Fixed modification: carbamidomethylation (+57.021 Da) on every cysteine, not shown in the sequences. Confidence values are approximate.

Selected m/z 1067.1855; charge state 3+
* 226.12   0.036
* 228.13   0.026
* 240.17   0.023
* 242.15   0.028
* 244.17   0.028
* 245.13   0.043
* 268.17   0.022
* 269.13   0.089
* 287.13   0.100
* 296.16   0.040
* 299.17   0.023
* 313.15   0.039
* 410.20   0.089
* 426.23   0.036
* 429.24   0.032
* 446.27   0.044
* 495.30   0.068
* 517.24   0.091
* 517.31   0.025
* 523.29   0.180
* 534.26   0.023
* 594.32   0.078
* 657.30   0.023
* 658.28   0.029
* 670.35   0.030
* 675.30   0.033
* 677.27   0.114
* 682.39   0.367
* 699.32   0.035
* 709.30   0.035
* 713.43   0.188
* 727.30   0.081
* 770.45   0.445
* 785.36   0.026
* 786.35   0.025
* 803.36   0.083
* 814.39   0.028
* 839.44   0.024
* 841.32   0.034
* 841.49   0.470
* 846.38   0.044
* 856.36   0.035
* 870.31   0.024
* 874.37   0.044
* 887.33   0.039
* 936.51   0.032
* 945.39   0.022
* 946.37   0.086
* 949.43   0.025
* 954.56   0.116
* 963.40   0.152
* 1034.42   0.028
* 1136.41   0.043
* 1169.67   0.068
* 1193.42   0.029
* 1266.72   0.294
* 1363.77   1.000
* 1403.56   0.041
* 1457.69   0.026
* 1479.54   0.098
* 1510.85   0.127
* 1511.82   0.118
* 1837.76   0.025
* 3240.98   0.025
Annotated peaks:
226.12,internal PAG
228.13,internal NL
242.15,internal LAG
245.13,internal FP
268.17,internal GPI
269.13,b3-18
287.13,b3
296.16,internal PPT
299.17,internal NLA
313.15,internal PTN
410.20,internal PPTN
426.23,internal PTNL
429.24,y4-17
446.27,y4
517.24,internal PAGYQ
517.31,y5
523.29,internal PPTNL
594.32,internal PPTNLA
657.30,b7-18
658.28,b7-17
675.30,b7
677.27,internal PAGYQC
682.39,y14^2+
713.43,y7
770.45,y8
785.36,b8-18
786.35,b8-17
803.36,b8
841.49,y9
945.39,b9-18
946.37,b9-17
954.56,y10
963.40,b9
1169.67,y12
1266.72,y13
1363.77,y14
1479.54,b14
1510.85,y15
Top candidate: NTAPAGYQCPSCN(deam)GPIFPPTNLAGPVASALR
Probability correct: 98%
PTMs: deamidation on N13
Chemical formula: C139H215N39O44S2
Monoisotopic mass: 3198.5227 Da
Intensity explained: 83%
Protein: Zinc finger protein-like 1 (ZFPL1, O95159)
Observed mass: 3198.535 Da
Order not fixed by the main ion series: N1-A3, P4-Y7, P10-G14, P15-I16, T20-N21, P25-V26, S28-R31

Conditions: The biological material was derived from Homo sapiens. The sample: material: cell line; strain: CAOV3. Protein cleavage by trypsin. Which fragmentation method? HCD.